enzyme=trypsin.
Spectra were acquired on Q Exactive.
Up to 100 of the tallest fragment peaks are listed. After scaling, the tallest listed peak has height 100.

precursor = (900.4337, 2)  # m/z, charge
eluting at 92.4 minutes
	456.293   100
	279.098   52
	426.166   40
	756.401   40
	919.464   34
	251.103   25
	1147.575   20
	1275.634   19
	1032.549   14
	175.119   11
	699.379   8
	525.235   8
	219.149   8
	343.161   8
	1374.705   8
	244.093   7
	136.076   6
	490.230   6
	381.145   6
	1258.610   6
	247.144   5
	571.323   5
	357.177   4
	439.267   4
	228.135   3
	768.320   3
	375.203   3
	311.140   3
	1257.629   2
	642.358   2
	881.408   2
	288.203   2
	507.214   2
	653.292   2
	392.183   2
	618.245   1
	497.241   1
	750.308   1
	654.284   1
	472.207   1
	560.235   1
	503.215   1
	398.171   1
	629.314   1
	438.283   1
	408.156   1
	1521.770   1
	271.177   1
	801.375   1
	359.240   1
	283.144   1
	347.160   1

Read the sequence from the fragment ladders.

Precursor: m/z 900.4337; charge: 2+; neutral mass: 1798.853 Da.

y series, C-terminal residue first, counted from water plus a proton (19.018):
y1 175.119: +156.101 = R
y2 288.203: +113.084 = L/I
y3 359.240: +71.037 = A
y4 456.293: +97.053 = P
y5 571.323: +115.030 = D
y6 642.358: +71.035 = A
y7 699.379: +57.021 = G
y8 756.401: +57.022 = G
y9 919.464: +163.063 = Y
y10 1032.549: +113.085 = L/I
y11 1147.575: +115.026 = D
y12 1275.634: +128.059 = Q
y13 1374.705: +99.071 = V
y14 1521.770: +147.065 = F
Spacing between the final y ion and MH+: 278.09 = a mass that would fit D + Y, or F + M, or M + M(+15.99)

b ladder, starting at 1.007 for a proton, read from the N-terminus:
b2 279.098: +278.091 = a mass that would fit D + Y, or F + M, or M + M(+15.99)
b3 426.166: +147.068 = F
b4 525.235: +99.069 = V
b5 653.292: +128.057 = Q
b6 768.320: +115.028 = D
b7 881.408: +113.088 = L/I

The steps fix [278.091 Da]FVQDLYGGADPALR, where a mass stands for residues that they leave open. L = Leu or Ile.

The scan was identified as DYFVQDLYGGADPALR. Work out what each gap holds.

Gap 278.091 -> DY (278.090)
The peptide's calculated mass is 1798.853 Da.

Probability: 99%
Interpreted peaks: y4+ 456.29, b2+ 279.10, b3+ 426.17, y8+ 756.40, y9+ 919.46, a2+ 251.10, y11+ 1147.58, y12+ 1275.63, y10+ 1032.55, y1+ 175.12, y7+ 699.38, b4+ 525.24, internal FV-CO 219.15, internal VQD 343.16, y13+ 1374.71, internal QD 244.09, immonium Y 136.08, internal FVQD 490.23, y12-NH3+ 1258.61, internal FV 247.14, y5+ 571.32, internal QDL 357.18, y4-NH3+ 439.27, internal VQ 228.14, b6+ 768.32, internal FVQ 375.20, internal YF 311.14, y12-H2O+ 1257.63, y6+ 642.36, b7+ 881.41, y2+ 288.20, b5+ 653.29, internal DLY 392.18, a4+ 497.24, b6-H2O+ 750.31, a3+ 398.17, y12-H2O++ 629.31, y4-H2O+ 438.28, b3-H2O+ 408.16, y14+ 1521.77, y2-NH3+ 271.18, y3+ 359.24, internal YF-CO 283.14